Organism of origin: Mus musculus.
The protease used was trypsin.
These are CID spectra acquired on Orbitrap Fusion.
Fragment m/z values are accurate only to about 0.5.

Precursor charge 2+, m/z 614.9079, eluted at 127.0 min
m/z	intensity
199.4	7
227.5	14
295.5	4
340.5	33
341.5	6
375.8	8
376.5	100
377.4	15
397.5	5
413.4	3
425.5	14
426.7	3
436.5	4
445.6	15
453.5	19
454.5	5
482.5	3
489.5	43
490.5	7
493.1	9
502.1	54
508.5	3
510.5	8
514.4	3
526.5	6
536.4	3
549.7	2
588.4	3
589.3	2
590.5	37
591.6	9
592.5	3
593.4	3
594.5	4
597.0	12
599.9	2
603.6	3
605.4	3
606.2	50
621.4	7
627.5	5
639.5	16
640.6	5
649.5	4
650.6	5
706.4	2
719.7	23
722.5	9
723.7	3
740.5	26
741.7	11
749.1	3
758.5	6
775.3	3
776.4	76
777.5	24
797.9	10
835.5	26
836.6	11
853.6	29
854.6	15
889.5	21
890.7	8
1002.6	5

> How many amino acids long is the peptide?
Peptide length = 9 residues.

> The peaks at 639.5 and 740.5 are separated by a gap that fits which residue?
The residue mass of threonine (T) is 101.0, which matches the gap of 101.0.

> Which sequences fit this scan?
LILIGETIK[TMT6plex] (0.99)

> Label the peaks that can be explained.
227.5 b2, 340.5 b3, 376.5 y1, 377.4 y1 13C, 445.6 y6^2+, 453.5 b4, 454.5 b4 13C, 489.5 y2, 490.5 y2 13C, 493.1 y7-H2O^2+, 502.1 y7^2+, 510.5 b5, 590.5 y3, 591.6 y3 13C, 606.2 precursor-H2O^2+, 621.4 b6-H2O, 639.5 b6, 640.6 b6 13C, 719.7 y4, 722.5 b7-H2O, 723.7 b7-H2O 13C, 740.5 b7, 741.7 b7 13C, 758.5 y5-H2O, 776.4 y5, 777.5 y5 13C, 835.5 b8-H2O, 836.6 b8-H2O 13C, 853.6 b8, 854.6 b8 13C, 889.5 y6, 890.7 y6 13C, 1002.6 y7